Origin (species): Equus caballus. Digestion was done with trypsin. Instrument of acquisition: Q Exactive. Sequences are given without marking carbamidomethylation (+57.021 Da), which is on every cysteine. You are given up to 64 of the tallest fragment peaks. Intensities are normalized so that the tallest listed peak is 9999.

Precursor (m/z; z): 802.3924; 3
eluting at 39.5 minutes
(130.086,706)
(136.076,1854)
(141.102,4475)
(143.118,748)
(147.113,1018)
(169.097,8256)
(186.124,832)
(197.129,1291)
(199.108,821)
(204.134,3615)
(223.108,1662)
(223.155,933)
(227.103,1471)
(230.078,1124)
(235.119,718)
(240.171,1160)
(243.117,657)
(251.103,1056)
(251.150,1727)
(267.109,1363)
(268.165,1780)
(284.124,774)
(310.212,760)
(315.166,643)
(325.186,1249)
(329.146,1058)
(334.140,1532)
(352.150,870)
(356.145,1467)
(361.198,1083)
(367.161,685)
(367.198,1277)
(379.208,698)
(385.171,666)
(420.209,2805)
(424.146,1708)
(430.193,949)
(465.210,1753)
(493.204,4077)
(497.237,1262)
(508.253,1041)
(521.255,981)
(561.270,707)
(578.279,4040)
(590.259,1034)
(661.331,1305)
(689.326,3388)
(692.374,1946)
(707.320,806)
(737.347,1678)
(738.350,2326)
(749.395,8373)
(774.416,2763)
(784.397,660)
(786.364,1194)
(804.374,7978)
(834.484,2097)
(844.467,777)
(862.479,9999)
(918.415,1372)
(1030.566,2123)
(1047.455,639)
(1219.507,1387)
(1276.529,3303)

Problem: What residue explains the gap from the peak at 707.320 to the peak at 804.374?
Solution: A residue mass of 97.053, that of proline (P), matches the observed gap of 97.054.

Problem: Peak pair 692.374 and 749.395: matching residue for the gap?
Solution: With a residue mass of 57.021, glycine (G) matches the gap of 57.021.

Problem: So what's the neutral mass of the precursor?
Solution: 2404.155 Da, found by subtracting 1.00728 from the m/z and multiplying the difference by 3.

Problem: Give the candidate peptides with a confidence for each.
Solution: HLQEALGLPAVGGDENPEGTSEGK (0.99)

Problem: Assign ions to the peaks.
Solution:
| m/z | ion |
|---|---|
| 862.479 | b8 |
| 749.395 | b7 |
| 169.097 | internal PA |
| 804.374 | y8 |
| 141.102 | internal PA-CO |
| 578.279 | y6 |
| 204.134 | y2 |
| 1276.529 | y13 |
| 420.209 | y4 |
| 1030.566 | b10 |
| 834.484 | a8 |
| 692.374 | b6 |
| 268.165 | internal GLP |
| 251.150 | b2 |
| 227.103 | internal PE |
| 1219.507 | y12 |
| 918.415 | y9 |
| 497.237 | internal PAVGGD |
| 325.186 | internal PAVG |
| 786.364 | y8-H2O |
| 230.078 | internal GGD |
| 361.198 | b3-H2O |
| 329.146 | internal QEA |
| 508.253 | b4 |
| 147.113 | y1 |
| 521.255 | y5 |
| 223.155 | a2 |
| 186.124 | y2-H2O |
| 199.108 | internal PE-CO |
| 707.320 | y7 |
| 844.467 | b8-H2O |
| 284.124 | internal PEG |
| 130.086 | y1-NH3 |
| 379.208 | b3 |
| 385.171 | internal PEGT |
| 315.166 | y3-H2O |
| 1047.455 | y10 |

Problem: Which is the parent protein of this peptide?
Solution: C-type lectin domain family 11 member A (CLEC11A, A0A9L0TE40), residues 81 to 104.

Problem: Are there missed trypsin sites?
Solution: No missed cleavages.

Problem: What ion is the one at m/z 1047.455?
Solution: That's y10 at m/z 1047.455, in other words the last 10 residues (ENPEGTSEGK), charge 1+.